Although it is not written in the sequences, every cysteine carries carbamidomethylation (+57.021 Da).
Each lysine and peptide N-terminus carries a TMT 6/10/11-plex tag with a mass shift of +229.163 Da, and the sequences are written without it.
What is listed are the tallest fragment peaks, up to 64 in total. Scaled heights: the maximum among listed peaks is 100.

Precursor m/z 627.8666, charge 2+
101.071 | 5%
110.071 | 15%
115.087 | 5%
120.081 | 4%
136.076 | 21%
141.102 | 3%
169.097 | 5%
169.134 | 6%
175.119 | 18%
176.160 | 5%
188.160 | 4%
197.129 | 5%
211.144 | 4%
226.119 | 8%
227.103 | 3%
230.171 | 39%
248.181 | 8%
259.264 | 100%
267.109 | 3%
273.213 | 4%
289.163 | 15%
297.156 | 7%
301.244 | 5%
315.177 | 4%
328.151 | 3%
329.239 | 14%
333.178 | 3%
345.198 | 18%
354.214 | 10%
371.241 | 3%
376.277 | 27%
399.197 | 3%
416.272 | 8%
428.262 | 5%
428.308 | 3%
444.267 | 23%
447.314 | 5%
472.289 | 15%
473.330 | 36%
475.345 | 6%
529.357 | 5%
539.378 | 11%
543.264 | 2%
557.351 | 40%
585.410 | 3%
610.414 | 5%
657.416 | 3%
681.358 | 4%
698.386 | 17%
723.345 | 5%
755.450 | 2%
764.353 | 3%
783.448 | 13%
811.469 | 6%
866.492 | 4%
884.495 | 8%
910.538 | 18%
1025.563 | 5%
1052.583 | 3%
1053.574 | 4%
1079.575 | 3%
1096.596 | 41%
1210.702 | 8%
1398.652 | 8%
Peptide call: DVIPETPVR
ID confidence: firm, 99%
Could also be: -
Theoretical neutral mass: 1253.7182 Da | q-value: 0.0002 | Taxon: Bacillus subtilis | Precursor neutral mass: 1253.719 Da | Order not shown by the fragments: P4-E5, P7-V8
What each peak is:
175.12 y1
230.17 intact tag
328.15 PET internal
345.20 b1
354.21 y3-NH3
371.24 y3
416.27 a2
444.27 b2
472.29 y4
529.36 a3
557.35 b3
681.36 y6-NH3
698.39 y6
755.45 a5
783.45 b5
811.47 y7
866.49 b6-H2O
884.50 b6
910.54 y8

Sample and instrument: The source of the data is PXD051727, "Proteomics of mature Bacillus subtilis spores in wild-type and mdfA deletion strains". Species: Bacillus subtilis PY79. Sample conditions: strain: PY79; material: mature spores; extract: high pH reversed-phase peptide fraction; fraction: 2. Proteolytic enzyme: trypsin. The data come from Orbitrap Fusion.